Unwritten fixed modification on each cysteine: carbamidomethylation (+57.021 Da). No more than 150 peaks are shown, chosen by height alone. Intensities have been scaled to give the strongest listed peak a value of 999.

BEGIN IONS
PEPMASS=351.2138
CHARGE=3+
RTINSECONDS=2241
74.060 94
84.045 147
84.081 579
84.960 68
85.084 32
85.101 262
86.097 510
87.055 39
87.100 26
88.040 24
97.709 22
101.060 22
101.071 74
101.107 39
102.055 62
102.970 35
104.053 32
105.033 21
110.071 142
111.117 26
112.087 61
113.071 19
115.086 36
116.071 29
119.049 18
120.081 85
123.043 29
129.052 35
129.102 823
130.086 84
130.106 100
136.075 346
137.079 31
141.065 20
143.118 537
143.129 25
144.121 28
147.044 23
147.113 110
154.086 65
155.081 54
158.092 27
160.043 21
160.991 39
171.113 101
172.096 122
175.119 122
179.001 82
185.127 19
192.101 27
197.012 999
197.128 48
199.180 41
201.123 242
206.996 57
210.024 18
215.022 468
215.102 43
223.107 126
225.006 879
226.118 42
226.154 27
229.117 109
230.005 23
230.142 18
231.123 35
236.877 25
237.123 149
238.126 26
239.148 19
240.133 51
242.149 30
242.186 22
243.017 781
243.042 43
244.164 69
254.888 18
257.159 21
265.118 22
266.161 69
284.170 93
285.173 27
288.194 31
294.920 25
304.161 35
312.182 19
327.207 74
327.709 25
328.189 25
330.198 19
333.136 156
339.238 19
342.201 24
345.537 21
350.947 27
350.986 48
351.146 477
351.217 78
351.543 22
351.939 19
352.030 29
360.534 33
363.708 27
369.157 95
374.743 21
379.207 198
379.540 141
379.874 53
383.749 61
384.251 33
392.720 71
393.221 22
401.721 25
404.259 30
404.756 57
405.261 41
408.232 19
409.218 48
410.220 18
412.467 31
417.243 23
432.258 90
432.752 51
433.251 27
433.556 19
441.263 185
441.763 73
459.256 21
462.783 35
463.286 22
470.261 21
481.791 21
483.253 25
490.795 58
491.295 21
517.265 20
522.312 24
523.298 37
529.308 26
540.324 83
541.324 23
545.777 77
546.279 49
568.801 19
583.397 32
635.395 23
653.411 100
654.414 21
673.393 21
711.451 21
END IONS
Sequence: AVDLIQKHK
Confidence: confident
Also possible: none close
Modifications: none; Monoisotopic mass: 1050.6186 Da; Bonds covered: 7 of 8; Measured neutral mass: 1050.620 Da; Residues the ladder does not order: Q6-K7
Interpreted peaks:
ion	m/z
y1^2+	74.060
Q-NH3 immonium	84.045
K-NH3 immonium	84.081
K-NH3 immonium 13C	85.084
L/I immonium	86.097
L/I immonium 13C	87.100
D immonium	88.040
Q immonium	101.071
K immonium	101.107
H immonium	110.071
y1-H2O	129.102
y1-NH3	130.086
y1-H2O 13C	130.106
a2	143.118
a2 13C	144.121
y1	147.113
b2	171.113
y2-H2O	266.161
y2	284.170
y2 13C	285.173
y5^2+	327.207
y5^2+ 13C	327.709
int VDL	328.189
int DLI	342.201
precursor-NH3^3+	345.537
y6^2+	383.749
y6^2+ 13C	384.251
y7-H2O^2+	432.258
y7-NH3^2+	432.752
y7-NH3^2+ 13C	433.251
y7^2+	441.263
y7^2+ 13C	441.763
int DLIQ	470.261
y8-H2O^2+	481.791
y8^2+	490.795
y8^2+ 13C	491.295
y4-H2O	522.312
y4-NH3	523.298
y4	540.324
y4 13C	541.324
y5	653.411
y5 13C	654.414

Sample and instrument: Species in the dataset: Homo sapiens and Mus musculus. Proteins were proteolysed with trypsin. Instrument: Q Exactive.